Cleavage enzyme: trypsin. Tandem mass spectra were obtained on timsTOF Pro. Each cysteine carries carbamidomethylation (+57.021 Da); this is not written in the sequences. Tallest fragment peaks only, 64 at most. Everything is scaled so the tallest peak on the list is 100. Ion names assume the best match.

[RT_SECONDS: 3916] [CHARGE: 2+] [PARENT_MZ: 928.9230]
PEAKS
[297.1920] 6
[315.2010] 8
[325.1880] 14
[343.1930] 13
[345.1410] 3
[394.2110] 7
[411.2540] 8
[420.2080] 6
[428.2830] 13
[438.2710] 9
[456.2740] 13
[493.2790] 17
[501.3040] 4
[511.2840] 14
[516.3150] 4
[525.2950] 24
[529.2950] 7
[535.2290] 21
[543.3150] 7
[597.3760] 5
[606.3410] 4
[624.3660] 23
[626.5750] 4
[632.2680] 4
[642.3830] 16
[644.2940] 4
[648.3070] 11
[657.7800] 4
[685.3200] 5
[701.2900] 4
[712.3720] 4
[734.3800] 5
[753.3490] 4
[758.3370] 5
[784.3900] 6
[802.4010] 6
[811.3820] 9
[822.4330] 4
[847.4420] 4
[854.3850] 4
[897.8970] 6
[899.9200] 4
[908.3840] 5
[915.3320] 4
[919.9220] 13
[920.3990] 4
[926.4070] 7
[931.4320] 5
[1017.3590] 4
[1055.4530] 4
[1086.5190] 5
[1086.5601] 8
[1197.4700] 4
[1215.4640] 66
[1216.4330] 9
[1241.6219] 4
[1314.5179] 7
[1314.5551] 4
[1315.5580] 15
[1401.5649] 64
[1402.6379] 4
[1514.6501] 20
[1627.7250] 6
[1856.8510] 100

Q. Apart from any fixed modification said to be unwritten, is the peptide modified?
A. No.

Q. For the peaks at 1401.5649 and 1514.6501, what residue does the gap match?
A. The observed gap, 113.0852, agrees with the residue mass of leucine or isoleucine (L/I), 113.0841.

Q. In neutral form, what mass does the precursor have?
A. That works out to 1855.831 Da: (m/z − 1.00728) × 2.

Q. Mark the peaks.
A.
315.2010  a4+
325.1880  b4-H2O+
343.1930  b4+
420.2080  y4+
428.2830  a5+
438.2710  b5-H2O+
456.2740  b5+
525.2950  b6-H2O+
535.2290  y5+
543.3150  b6+
624.3660  b7-H2O+
642.3830  b7+
648.3070  y6+
657.7800  y11++
701.2900  y12++
784.3900  b8-H2O+
802.4010  b8+
811.3820  y7+
908.3840  y8-H2O+
919.9220  prec-H2O++
920.3990  prec-NH3++
926.4070  y8+
931.4320  b9+
1055.4530  y9+
1197.4700  y10-H2O+
1215.4640  y10+
1314.5551  y11+
1401.5649  y12+
1514.6501  y13+
1627.7250  y14+
1856.8510  prec+

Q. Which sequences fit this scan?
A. AGTLISVCEDYLDESGK
P(correct): 99%

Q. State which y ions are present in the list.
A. y4, y5, y6, y7, y8, y9, y10, y11, y12, y13 and y14.

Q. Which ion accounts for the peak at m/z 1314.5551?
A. That peak, m/z 1314.5551, is y11+: the last 11 residues (VCEDYLDESGK), charge 1+.